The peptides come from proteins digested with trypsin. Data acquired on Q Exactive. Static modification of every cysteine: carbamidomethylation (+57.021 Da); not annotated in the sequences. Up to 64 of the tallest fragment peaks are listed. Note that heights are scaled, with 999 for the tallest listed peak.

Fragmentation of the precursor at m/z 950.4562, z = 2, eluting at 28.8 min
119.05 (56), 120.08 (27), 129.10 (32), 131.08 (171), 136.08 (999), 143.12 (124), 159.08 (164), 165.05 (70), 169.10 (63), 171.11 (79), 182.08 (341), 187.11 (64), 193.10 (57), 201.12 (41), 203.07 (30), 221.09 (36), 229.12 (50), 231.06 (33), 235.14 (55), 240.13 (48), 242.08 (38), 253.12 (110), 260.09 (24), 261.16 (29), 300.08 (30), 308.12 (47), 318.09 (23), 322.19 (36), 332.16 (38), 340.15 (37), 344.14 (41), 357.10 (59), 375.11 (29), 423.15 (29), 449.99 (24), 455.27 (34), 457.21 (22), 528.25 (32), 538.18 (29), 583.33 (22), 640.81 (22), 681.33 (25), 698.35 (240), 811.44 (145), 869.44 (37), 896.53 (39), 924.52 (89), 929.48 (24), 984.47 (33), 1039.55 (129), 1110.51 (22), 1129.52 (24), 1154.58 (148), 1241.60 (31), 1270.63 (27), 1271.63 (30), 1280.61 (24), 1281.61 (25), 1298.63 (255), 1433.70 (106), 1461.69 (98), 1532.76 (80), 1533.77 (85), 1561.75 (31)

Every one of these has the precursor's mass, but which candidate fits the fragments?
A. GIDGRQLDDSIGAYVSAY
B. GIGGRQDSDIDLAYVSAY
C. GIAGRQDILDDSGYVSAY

C, i.e. GIAGRQDILDDSGYVSAY. Matches (b and y ions) = 6 for A, 7 for B and 14 for C.

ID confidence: 0.99
Explained peaks: 131.08 SA-28 internal | 136.08 imm Y | 143.12 a(2) | 159.08 SA internal | 169.10 VS-18 internal | 171.11 b(2) | 182.08 y(1) | 187.11 VS internal | 193.10 GY-28 internal | 201.12 DI-28 internal | 203.07 DS internal | 221.09 GY internal | 229.12 DI internal | 231.06 DD internal | 242.08 DSG-18 internal | 253.12 y(2) | 260.09 DSG internal | 300.08 DDS-18 internal | 308.12 SGY internal | 318.09 DDS internal | 340.15 y(3) | 344.14 LDD internal | 375.11 DDSG internal | 423.15 DSGY internal | 455.27 b(5) | 457.21 GRQD internal | 583.33 b(6) | 640.81 b(13)-18^2 | 681.33 b(7)-17 | 698.35 b(7) | 811.44 b(8) | 896.53 a(9) | 924.52 b(9) | 1039.55 b(10) | 1154.58 b(11) | 1241.60 b(12) | 1270.63 a(13) | 1271.63 a(13) 13C | 1280.61 b(13)-18 | 1281.61 b(13)-18 13C | 1298.63 b(13) | 1433.70 a(14) | 1461.69 b(14)